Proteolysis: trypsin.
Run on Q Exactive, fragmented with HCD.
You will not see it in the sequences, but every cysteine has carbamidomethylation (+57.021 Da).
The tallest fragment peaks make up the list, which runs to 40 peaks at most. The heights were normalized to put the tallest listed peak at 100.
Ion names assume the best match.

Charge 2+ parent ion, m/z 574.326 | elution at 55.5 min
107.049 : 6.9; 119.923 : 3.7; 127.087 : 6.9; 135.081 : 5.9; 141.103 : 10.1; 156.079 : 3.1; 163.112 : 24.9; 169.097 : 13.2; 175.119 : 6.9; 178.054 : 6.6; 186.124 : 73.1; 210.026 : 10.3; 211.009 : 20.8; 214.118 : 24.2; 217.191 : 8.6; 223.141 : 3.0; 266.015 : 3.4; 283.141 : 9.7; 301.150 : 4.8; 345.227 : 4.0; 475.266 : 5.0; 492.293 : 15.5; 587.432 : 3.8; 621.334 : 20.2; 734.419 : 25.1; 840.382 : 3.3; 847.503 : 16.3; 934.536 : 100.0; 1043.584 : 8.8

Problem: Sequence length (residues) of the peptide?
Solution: It contains 10 residues.

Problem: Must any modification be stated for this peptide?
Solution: None.

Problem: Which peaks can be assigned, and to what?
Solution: y(1) 175.119, a(2) 186.124, b(2) 214.118, b(3)-18 283.141, b(3) 301.150, y(3) 345.227, y(4)-17 475.266, y(4) 492.293, y(5) 621.334, y(6) 734.419, y(7) 847.503, y(8) 934.536

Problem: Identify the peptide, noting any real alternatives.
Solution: NVSLLEFGLR
Probability: 0.99

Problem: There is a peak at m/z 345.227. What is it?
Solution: Peak m/z 345.227 -> y(3): the last 3 residues (GLR), charge 1+.